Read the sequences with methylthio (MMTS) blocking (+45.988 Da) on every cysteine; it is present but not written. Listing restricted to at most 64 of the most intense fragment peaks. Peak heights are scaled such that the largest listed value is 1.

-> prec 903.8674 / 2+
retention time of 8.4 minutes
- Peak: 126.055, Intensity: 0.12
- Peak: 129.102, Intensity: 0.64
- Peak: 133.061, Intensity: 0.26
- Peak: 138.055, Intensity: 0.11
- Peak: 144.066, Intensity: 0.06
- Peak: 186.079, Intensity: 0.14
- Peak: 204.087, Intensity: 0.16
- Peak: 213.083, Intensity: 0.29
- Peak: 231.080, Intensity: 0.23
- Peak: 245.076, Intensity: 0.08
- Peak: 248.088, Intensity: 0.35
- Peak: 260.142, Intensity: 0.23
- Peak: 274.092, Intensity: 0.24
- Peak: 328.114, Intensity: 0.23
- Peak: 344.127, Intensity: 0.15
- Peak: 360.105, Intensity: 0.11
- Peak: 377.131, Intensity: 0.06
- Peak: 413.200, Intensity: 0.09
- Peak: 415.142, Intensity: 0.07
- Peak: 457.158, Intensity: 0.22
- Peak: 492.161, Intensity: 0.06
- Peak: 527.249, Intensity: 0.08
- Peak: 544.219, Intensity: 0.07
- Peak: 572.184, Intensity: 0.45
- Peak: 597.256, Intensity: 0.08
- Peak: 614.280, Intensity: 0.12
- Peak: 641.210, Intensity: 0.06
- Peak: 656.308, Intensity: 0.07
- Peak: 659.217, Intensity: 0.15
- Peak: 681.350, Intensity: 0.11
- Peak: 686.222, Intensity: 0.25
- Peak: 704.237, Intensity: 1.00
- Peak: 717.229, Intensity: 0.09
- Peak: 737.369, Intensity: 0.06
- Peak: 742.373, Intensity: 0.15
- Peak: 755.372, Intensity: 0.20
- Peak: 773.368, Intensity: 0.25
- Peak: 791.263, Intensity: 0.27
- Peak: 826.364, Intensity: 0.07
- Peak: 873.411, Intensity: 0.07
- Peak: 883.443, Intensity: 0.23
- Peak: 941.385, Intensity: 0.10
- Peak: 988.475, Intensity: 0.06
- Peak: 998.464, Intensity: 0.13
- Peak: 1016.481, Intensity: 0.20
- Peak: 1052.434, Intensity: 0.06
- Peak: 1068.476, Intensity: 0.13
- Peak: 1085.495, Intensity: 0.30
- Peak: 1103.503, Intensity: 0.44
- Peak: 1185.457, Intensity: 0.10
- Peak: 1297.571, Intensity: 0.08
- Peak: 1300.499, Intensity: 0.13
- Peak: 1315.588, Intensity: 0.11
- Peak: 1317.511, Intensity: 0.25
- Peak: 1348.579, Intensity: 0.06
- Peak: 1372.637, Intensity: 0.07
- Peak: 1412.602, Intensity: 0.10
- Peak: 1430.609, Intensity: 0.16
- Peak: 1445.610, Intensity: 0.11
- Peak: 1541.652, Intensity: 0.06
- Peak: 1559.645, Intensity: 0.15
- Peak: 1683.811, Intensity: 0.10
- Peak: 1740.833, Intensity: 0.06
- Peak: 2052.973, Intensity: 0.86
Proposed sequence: ETMKPSVENSPDDEDN
Reliability: high
Elemental formula: C71H111N19O34S | Monoisotopic mass: 1805.7262 Da | Matched intensity: 57% | Backbone bonds with an ion: 8 of 15 | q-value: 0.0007 | Observed mass: 1805.720 Da
Explained peaks: [(704.237, "y_6"), (572.184, "int. PDDED"), (1103.503, "b_10"), (248.088, "y_2"), (1085.495, "b_10-H2O"), (791.263, "y_7"), (133.061, "y_1"), (686.222, "y_6-H2O"), (1317.511, "y_12"), (328.114, "int. PDD"), (260.142, "int. MK"), (457.158, "int. PDDE"), (755.372, "b_7-H2O"), (1016.481, "b_9"), (1430.609, "b_13"), (344.127, "b_3-H2O"), (1559.645, "b_14"), (1300.499, "y_12-NH3"), (998.464, "b_9-H2O"), (614.280, "int. PSVENS"), (360.105, "y_3-NH3"), (1445.610, "y_13"), (1315.588, "b_12"), (1412.602, "b_13-H2O"), (413.200, "int. PSVE"), (1297.571, "b_12-H2O"), (527.249, "int. PSVEN"), (245.076, "int. DE"), (656.308, "b_6-H2O"), (377.131, "y_3"), (1541.652, "b_14-H2O"), (988.475, "a_9"), (492.161, "y_4")]

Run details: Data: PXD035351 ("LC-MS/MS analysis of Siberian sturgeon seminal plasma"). Sample species: Acipenser baerii. Sample details: material: seminal plasma; treatment: LH-RH injection. Enzyme: trypsin. The experiment used Orbitrap Exploris 480 as its mass spectrometer.